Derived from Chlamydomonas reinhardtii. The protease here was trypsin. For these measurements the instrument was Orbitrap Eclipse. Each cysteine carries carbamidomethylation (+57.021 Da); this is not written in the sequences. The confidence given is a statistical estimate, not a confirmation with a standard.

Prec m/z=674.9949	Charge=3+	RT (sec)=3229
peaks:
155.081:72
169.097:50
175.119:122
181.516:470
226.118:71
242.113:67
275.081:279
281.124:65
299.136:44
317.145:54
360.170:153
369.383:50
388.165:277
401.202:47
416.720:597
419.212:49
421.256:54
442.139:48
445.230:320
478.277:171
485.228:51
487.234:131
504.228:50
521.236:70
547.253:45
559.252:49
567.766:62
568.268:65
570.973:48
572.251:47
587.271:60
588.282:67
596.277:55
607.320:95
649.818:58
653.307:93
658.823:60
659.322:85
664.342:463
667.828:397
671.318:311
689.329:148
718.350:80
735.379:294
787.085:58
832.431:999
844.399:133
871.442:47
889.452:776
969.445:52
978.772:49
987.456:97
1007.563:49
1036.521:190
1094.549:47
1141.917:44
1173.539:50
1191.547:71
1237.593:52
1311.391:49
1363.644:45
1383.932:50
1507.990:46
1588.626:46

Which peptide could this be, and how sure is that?
CNIVTTPGSGFGPAGEGFVR (near certain, 99%)

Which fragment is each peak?
y8 832.431, y9 889.452, y8++ 416.720, y6 664.342, y14++ 667.828, y9++ 445.230, b6-H2O 671.318, y7 735.379, b2 275.081, b3 388.165, y10 1036.521, y4 478.277, a3 360.170, b6 689.329, b4 487.234, y1 175.119, b10 987.456, y5 607.320, y14-H2O++ isotope 659.322, y15++ 718.350, internal PG 155.081, b12 1191.547, internal GPA 226.118, b5 588.282, internal PGS 242.113, y14-H2O++ 658.823, y3 421.256, b10-H2O 969.445, y13 1237.593, b12-H2O 1173.539, internal PA 169.097, internal PAGEGF 559.252, y9-H2O 871.442, internal PGSG 299.136

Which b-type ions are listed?
b2, b3, b4, b5, b6, b10 and b12.

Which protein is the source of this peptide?
Aminotransferase class I/classII large domain-containing protein (CHLRE_17g734200v5, A8IW39), residues 397 to 416.

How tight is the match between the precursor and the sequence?
The m/z calculates to 674.9949, so the error is 0.0 ppm.